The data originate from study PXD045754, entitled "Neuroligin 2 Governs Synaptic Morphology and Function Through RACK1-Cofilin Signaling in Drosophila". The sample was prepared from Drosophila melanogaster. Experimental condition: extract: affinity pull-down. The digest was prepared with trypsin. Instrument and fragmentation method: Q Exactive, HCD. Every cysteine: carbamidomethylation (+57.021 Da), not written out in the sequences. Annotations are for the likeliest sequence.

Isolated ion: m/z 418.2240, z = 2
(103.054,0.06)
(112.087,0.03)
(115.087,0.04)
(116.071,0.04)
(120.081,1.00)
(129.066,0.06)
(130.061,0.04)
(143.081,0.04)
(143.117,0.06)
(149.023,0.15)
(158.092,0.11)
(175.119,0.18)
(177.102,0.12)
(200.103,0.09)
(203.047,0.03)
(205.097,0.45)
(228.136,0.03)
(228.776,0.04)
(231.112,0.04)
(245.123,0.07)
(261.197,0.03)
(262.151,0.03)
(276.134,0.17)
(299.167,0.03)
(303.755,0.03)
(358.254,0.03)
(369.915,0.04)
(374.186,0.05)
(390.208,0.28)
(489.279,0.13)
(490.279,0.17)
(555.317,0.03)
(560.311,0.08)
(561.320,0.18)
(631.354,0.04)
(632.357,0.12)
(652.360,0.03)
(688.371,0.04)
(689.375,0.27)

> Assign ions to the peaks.
112.09: imm(R-NH3), 115.09: int AA-CO, 120.08: imm(F), 129.07: int GA, 143.08: int AA, 158.09: y1-NH3, 175.12: y1, 177.10: a2, 200.10: int GAA, 205.10: b2, 228.14: int AVG, 245.12: y2-NH3, 262.15: y2, 276.13: b3, 390.21: y4, 489.28: y5, 560.31: y6, 631.35: y7, 688.37: y8

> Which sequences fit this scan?
FGAAVGASR
Conf.: 99%

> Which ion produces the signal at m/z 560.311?
The peak at m/z 560.311 is the ion y6, which here means the last 6 residues (AVGASR), charge 1+.